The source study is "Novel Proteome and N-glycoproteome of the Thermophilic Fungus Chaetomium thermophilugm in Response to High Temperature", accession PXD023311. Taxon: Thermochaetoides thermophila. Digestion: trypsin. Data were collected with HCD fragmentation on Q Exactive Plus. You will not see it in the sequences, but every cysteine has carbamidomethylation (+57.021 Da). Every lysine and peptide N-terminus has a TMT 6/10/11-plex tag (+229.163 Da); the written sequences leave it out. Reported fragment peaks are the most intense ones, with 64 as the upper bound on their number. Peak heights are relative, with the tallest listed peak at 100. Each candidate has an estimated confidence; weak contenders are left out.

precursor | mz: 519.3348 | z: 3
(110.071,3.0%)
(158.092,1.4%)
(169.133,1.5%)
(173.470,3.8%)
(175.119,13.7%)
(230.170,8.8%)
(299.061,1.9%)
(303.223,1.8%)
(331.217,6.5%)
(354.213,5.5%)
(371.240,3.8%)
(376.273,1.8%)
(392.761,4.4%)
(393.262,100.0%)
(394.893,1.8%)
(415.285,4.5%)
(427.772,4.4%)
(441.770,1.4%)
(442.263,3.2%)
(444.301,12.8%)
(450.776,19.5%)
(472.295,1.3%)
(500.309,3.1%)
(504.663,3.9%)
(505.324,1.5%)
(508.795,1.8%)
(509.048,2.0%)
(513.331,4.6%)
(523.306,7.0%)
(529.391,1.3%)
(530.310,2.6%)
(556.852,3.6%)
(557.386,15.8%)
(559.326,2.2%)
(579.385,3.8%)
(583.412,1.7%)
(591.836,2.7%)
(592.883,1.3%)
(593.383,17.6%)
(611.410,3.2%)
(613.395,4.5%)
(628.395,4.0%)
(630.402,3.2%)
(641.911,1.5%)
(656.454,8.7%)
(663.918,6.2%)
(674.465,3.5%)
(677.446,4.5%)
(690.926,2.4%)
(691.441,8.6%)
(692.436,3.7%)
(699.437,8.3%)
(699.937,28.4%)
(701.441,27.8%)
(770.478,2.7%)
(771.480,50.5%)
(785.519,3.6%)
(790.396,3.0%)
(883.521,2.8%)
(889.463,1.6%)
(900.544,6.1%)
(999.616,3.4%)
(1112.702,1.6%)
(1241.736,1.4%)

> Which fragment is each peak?
y1 +R (175.119), y3 +PV (371.240), y5 +GK (785.519), y5 2+ (393.262), y6 +N[Deamidated] (900.544), y6 2+ (450.776), y7 +V (999.616), y7 2+ (500.309), y8 +I (1112.702), y8 2+ (556.852), y9 2+ +I (613.395), b1 +T (331.217), b2 +I (444.301), b3 +I (557.386), b4 +V (656.454), b5 +N[Deamidated] (771.480), b7 2+ +GK (593.383), b8 2+ +P (641.911), b9 2+ +V (691.441), y1-NH3 (158.092), y3-NH3 (354.213), y6-NH3 (883.521), y6-NH3 2+ (442.263), a1 (303.223), a3 (529.391), p-H2O 3+ (513.331), internal GK (415.285), internal N[Deamidated]GK (530.310), internal GKPV (611.410), tag ion (230.170)

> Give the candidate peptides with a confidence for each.
1. TIIVN[Deamidated]GKPVR, probability 0.99